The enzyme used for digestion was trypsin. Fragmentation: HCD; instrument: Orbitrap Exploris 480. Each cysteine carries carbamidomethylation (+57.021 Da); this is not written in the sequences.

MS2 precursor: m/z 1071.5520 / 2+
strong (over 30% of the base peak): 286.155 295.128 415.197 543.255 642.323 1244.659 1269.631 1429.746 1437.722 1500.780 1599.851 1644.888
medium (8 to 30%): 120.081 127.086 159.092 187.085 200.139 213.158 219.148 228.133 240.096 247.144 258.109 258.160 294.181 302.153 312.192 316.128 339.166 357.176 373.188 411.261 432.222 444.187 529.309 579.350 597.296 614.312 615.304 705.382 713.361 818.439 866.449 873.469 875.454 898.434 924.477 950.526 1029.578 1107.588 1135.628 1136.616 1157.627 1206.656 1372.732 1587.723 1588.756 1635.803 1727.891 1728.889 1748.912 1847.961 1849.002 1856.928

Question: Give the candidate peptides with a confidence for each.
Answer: VWEQVAGQSQRPAPTIVFE
Confidence: firm, 99%

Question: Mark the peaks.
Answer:
- 120.081: F immonium
- 159.092: W immonium
- 200.139: QV-CO internal
- 213.158: IV internal
- 219.148: VF-CO internal
- 228.133: QV internal
- 240.096: EQ-H2O internal
- 247.144: VF internal
- 258.109: EQ internal
- 258.160: a2
- 286.155: b2
- 294.181: PTI-H2O internal
- 295.128: y2
- 312.192: PTI internal
- 316.128: WE internal
- 339.166: EQV-H2O internal
- 357.176: EQV internal
- 411.261: PTIV internal
- 415.197: b3
- 444.187: WEQ internal
- 543.255: b4
- 579.350: PAPTIV internal
- 642.323: b5
- 705.382: y6
- 713.361: b6
- 866.449: b16-NH3^2
- 873.469: y8
- 898.434: b8
- 1029.578: y9
- 1157.627: y10
- 1244.659: y11
- 1269.631: b11
- 1372.732: y12
- 1429.746: y13
- 1437.722: b13
- 1500.780: y14
- 1599.851: y15
- 1635.803: b15
- 1727.891: y16
- 1728.889: y16 isotope
- 1748.912: b16
- 1847.961: b17
- 1856.928: y17

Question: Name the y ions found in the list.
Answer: y2, y6, y8, y9, y10, y11, y12, y13, y14, y15, y16 and y17.